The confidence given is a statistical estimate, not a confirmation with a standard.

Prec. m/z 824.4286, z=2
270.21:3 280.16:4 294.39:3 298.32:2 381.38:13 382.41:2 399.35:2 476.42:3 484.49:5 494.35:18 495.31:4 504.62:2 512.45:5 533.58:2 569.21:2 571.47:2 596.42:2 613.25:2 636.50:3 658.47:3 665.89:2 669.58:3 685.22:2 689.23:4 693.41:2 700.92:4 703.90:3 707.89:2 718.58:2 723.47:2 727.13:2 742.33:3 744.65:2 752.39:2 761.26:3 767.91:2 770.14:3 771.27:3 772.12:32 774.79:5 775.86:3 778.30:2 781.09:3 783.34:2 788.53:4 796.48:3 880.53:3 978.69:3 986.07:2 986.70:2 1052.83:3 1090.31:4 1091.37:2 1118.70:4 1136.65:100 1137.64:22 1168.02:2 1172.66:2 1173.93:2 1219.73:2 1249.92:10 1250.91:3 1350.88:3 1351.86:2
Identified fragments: y10 = 1136.65, y11 +I = 1249.92, y12 +T = 1350.88, y14²⁺ +PL = 781.09, b3 +SPL = 298.32, b4 +T = 399.35, b5 +I = 512.45, y10-H2O = 1118.70, y14-H2O²⁺ = 772.12, b3-H2O = 280.16, b4-H2O = 381.38, b5-H2O = 494.35, b9-H2O = 880.53, a3 = 270.21, a5 = 484.49, b4-H2O iso1 = 382.41, b5-H2O iso1 = 495.31, y10 iso1 = 1137.64, y11 iso1 = 1250.91, y12 iso1 = 1351.86
Ranked matches:
1) SPLTIPTTSLT[Formyl]EMTK (very low, 15%)
2) SPLTIPTTS[Formyl]LTEMTK (very low, 5%)
3) SPLTIPTTSLTEMT[Formyl]K (very low, 5%)
Precursor neutral mass: 1646.843 Da

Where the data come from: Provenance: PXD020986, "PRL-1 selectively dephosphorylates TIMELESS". Sample source (organism): Drosophila melanogaster. Recorded for this sample: strain: S2; material: cells, immunoprecipitated gel band. Enzymatic digestion was performed using trypsin. Instrument used: LTQ Orbitrap Elite. Fragmentation used: CID. Fragment masses are of low resolution, good to about 0.5 m/z.